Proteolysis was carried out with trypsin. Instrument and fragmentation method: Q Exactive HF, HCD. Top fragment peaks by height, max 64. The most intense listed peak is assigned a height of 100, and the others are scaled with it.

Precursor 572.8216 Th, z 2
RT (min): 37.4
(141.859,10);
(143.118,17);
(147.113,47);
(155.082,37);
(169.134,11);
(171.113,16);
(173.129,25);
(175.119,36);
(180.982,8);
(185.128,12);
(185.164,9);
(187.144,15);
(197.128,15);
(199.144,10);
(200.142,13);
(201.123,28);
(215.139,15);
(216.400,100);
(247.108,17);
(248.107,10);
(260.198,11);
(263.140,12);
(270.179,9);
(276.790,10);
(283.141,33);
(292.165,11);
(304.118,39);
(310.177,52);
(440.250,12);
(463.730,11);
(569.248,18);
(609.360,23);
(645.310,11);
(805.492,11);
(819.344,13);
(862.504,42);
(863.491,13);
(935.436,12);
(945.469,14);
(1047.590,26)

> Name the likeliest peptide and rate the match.
- PGQGPVSVIYK [0.99]

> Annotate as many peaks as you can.
147.11 [y1+]; 310.18 [y2+]; 609.36 [y5+]; 805.49 [y7+]; 862.50 [y8+]; 1047.59 [y10+]; 155.08 [b2+]; 283.14 [b3+]; 292.17 [y2-H2O+]

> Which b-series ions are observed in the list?
b2 and b3.

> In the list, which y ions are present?
y1, y2, y5, y7, y8 and y10.